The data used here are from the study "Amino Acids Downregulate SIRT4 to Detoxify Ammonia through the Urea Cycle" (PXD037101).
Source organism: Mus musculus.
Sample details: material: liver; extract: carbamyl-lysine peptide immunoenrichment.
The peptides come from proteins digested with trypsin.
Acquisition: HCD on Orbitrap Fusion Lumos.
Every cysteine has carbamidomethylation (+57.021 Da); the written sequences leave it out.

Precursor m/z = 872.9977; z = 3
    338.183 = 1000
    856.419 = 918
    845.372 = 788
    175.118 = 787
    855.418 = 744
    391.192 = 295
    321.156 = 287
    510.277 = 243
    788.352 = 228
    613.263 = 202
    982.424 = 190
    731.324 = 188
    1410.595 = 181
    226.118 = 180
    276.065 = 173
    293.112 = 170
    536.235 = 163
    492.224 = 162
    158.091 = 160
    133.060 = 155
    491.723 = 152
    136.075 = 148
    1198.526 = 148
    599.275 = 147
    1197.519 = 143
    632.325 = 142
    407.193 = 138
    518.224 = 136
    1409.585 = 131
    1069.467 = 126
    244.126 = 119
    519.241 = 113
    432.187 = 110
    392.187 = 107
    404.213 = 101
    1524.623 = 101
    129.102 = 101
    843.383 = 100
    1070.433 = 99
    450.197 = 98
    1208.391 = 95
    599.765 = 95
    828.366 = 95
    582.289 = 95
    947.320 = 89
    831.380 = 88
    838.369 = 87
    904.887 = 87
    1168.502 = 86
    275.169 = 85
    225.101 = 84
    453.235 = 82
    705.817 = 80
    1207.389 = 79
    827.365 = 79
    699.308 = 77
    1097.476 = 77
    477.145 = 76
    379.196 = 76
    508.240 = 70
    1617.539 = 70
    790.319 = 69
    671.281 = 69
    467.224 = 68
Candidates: {"DCNSCGDHFNPDGASHGGPQDTDR via the M+1 peak": 0.50, "DCNSCGDHFN(deam)PDGASHGGPQDTDR": 0.20}
The extra dalton could be deamidation or an isotope peak.
Ions assigned for the first candidate: y1-NH3 at 158.091; y1 at 175.118; b2 at 276.065; y3 at 391.192; b4 at 477.145; y9 2+ at 491.723; y9 2+ M+1 at 492.224; y12 2+ at 599.275; y6 at 731.324; y7 at 788.352; y8-H2O at 827.365; y8-H2O M+1 at 828.366; y8 at 845.372; y9 at 982.424; y10 at 1069.467; y20 2+ at 1070.433; y12 at 1197.519; y12 M+1 at 1198.526; b10 at 1207.389; b10 M+1 at 1208.391; y14 at 1409.585; y14 M+1 at 1410.595; b15-NH3 at 1617.539